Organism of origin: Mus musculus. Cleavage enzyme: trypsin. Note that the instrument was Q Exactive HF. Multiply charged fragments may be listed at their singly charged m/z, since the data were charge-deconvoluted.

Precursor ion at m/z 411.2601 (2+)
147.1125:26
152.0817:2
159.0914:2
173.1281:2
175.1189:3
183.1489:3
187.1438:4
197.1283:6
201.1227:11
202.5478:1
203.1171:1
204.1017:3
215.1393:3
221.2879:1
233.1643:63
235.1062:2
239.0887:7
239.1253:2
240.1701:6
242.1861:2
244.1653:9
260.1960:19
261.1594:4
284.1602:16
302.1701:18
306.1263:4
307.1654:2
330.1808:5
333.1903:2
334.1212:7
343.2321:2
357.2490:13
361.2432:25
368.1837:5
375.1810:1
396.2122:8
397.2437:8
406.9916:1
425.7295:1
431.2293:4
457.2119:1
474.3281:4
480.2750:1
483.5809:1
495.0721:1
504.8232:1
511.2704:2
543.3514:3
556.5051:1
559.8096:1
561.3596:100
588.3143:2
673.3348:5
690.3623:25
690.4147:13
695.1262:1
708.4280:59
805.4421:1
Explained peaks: 147.1125 is y1, 260.1960 is y2, 361.2432 is y3, 474.3281 is y4, 561.3596 is y5, 708.4280 is y6, 261.1594 is b2, 242.1861 is y2-H2O, 343.2321 is y3-H2O, 543.3514 is y5-H2O, 690.4147 is y6-H2O, 330.1808 is b3-H2O, 233.1643 is a2, 173.1281 is internal SL-CO, 187.1438 is internal LT-CO, 197.1283 is internal LT-H2O, 201.1227 is internal SL, 215.1393 is internal LT, 235.1062 is internal FS, 284.1602 is internal SLT-H2O, 302.1701 is internal SLT
Matches:
- LFSLTLK - 0.99
Modified residues: none
Molecular formula: C40H68N8O10
Mass error: -0.2 ppm
Matched intensity: 73%
Bonds covered: 6 of 6
Protein: Phosphofurin acidic cluster sorting protein 1 (Pacs1, Q8K212)
Protein positions: 118-124
Stretches of unproven order: none